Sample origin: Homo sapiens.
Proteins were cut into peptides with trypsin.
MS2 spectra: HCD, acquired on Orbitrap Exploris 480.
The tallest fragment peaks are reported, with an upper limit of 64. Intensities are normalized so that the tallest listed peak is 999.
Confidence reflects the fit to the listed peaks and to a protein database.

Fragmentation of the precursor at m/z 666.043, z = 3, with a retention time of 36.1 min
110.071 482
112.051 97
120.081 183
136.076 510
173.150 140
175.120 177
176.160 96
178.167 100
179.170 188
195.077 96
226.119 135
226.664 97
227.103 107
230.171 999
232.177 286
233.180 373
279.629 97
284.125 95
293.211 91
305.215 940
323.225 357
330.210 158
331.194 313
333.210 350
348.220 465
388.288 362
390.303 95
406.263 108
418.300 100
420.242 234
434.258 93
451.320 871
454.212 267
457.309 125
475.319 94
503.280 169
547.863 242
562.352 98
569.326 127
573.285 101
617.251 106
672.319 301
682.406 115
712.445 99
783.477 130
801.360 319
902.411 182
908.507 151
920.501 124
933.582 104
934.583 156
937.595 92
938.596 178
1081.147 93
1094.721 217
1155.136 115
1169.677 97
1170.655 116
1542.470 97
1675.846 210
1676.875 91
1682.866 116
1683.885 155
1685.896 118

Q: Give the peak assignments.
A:
mz,ion
120.081,imm(F)
305.215,cleaved tag
451.320,y1
454.212,b1
547.863,y4++
573.285,a2
672.319,b3
801.360,b4
902.411,b5
1094.721,y4

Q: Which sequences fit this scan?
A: (tmtpro)-C(mmts)FAETPNK(tmtpro)K(tmtpro) (probable)

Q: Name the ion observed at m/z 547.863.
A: The peak at m/z 547.863 is assigned to y4++, which represents the last 4 residues (PNKK), charge 2+.